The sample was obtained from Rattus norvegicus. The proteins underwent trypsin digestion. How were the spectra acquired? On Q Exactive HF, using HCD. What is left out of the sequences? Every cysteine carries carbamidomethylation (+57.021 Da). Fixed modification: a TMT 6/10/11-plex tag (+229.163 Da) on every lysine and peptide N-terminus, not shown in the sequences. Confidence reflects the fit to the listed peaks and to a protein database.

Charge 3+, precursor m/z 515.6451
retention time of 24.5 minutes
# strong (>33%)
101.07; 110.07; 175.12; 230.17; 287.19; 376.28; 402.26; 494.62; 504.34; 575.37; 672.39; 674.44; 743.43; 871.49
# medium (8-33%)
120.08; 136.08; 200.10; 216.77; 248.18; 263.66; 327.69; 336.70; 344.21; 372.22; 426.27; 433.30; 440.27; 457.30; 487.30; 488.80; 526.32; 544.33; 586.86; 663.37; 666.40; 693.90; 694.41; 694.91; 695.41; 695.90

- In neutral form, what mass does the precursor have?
  Subtract 1.00728 from the m/z and multiply the result by 3: 1543.913 Da.

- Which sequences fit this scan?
  NLSQAQVAQK (99%)

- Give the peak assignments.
  Imm-Q	101.07
int. QA	200.10
tag ion	230.17
b1	344.21
y1	376.28
b2-NH3	440.27
b2	457.30
y2-NH3	487.30
y2	504.34
b3-H2O	526.32
b3	544.33
y3	575.37
b4	672.39
y4	674.44
b5	743.43
b6	871.49

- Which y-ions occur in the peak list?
  y1, y2, y3 and y4.

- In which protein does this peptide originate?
  Nondiscriminating glutamyl-tRNA synthetase EARS2, mitochondrial (Ears2, M0RAI4), residues 169 to 178; the same sequence is also encoded elsewhere (other genes: 1).

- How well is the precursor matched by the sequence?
  theoretical_mz=515.6435; error=+3.0 ppm.

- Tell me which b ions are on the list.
  b1, b2, b3, b4, b5 and b6.